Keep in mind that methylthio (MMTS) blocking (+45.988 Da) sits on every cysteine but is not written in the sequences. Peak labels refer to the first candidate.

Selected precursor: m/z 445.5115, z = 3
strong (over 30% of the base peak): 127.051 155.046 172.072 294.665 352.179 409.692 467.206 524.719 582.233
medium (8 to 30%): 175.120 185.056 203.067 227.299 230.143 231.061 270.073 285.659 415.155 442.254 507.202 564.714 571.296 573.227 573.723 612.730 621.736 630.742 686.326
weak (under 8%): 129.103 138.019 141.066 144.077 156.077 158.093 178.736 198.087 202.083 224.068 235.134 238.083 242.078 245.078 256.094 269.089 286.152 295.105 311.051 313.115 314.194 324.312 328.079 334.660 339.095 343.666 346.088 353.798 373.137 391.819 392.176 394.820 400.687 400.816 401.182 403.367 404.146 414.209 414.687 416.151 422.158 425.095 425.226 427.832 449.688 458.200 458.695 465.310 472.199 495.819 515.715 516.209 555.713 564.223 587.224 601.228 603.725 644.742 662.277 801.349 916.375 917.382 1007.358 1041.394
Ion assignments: 175.120 y1 +R | 230.143 y3^2+ +QR | 294.665 y4^2+ +E | 352.179 y5^2+ +D | 409.692 y6^2+ +D | 467.206 y7^2+ +D | 524.719 y8^2+ +D | 582.233 y9^2+ +D | 172.072 b2 +GN | 158.093 y1-NH3 | 314.194 y2-NH3 | 442.254 y3-NH3 | 571.296 y4-NH3 | 285.659 y4-H2O^2+ | 286.152 y4-NH3^2+ | 686.326 y5-NH3 | 343.666 y5-NH3^2+ | 801.349 y6-NH3 | 400.687 y6-H2O^2+ | 401.182 y6-NH3^2+ | 916.375 y7-NH3 | 458.200 y7-H2O^2+ | 458.695 y7-NH3^2+ | 515.715 y8-H2O^2+ | 516.209 y8-NH3^2+ | 573.227 y9-H2O^2+ | 573.723 y9-NH3^2+ | 630.742 y10-NH3^2+ | 155.046 b2-NH3 | 269.089 b3-H2O | 270.073 b3-NH3 | 144.077 a2 | 203.067 internal DD-CO | 231.061 internal DD | 245.078 internal DE | 346.088 internal DDD | 373.137 internal DEQ | 414.209 internal EQR | 917.382 y7-NH3 isotope
Interpretation: GNDDDDDEQRR, near certain, 99%
Chemical formula: C48H75N19O26; Monoisotopic mass: 1333.5131 Da; Matched intensity: 70%; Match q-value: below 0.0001; Observed mass: 1333.513 Da; Residues the ladder does not order: G1-N2, Q9-R10

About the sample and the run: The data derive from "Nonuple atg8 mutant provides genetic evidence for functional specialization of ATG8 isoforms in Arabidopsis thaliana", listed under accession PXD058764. organism=Arabidopsis thaliana. Sample details: strain: Col-0; material: seedlings, 7-day-old; extract: streptavidin pull-down of biotinylated proteins, on-bead trypsin digest. Proteolysis: trypsin. Run on Orbitrap Exploris 480, fragmented with HCD.